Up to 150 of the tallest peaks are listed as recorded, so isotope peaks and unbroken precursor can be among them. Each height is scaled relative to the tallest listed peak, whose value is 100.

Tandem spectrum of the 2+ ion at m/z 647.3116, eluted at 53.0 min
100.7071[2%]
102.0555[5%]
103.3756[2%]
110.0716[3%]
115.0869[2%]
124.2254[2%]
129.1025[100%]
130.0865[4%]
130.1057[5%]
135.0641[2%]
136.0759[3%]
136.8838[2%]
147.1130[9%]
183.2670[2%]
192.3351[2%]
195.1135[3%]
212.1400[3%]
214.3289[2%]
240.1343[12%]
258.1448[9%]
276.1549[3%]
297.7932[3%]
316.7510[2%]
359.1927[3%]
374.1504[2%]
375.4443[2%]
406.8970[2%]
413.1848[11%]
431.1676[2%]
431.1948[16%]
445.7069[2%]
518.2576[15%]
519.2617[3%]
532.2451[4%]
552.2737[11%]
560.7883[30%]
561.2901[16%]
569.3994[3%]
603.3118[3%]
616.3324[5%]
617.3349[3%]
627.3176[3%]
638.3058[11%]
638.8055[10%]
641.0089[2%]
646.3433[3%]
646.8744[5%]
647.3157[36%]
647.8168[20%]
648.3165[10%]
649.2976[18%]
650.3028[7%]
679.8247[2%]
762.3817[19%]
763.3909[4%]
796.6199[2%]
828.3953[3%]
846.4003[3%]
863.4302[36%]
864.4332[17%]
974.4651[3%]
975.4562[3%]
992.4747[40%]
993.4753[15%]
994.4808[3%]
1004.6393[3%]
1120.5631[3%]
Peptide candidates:
1. [Acetyl]-MKETIMNQEK (confidence 0.99)
Modifications: acetylation on the N-terminus | Calculated monoisotopic mass: 1292.6105 Da | Mass error: -1.4 ppm | Matched intensity: 86% | Bonds covered: 9 of 9 | Protein match: Transcription factor BTF3 (BTF3, P20290) | Taxon: Homo sapiens | Measured neutral mass: 1292.609 Da | Order taken from the database: none
Fragment annotation: 102.0555 Imm-E, 129.1025 y1-H2O, 130.0865 y1-NH3, 130.1057 y1-H2O+i, 147.1130 y1, 258.1448 y2-H2O, 276.1549 y2, 359.1927 KET internal, 374.1504 MNQ internal, 413.1848 b3-H2O, 431.1948 b3, 445.7069 b7(2+), 518.2576 y4, 519.2617 y4+i, 532.2451 b4, 552.2737 y9-NH3(2+), 560.7883 y9(2+), 561.2901 y9(2+)+i, 627.3176 b5-H2O, 638.3058 prec-H2O(2+), 638.8055 prec-H2O(2+)+i, 647.3157 prec(2+), 647.8168 prec(2+)+i, 648.3165 prec(2+)+2i, 649.2976 y5, 650.3028 y5+i, 762.3817 y6, 763.3909 y6+i, 846.4003 y7-NH3, 863.4302 y7, 864.4332 y7+i, 974.4651 y8-H2O, 975.4562 y8-NH3, 992.4747 y8, 993.4753 y8+i, 994.4808 y8+2i, 1120.5631 y9

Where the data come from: In terms of species, the sample is from Homo sapiens. Conditions of this sample: strain: K562; material: cytoplasmic fraction; extract: total protein; method: nanoLC-MS/MS Q Exactive Plus, data-dependent. Precursors were fragmented using HCD.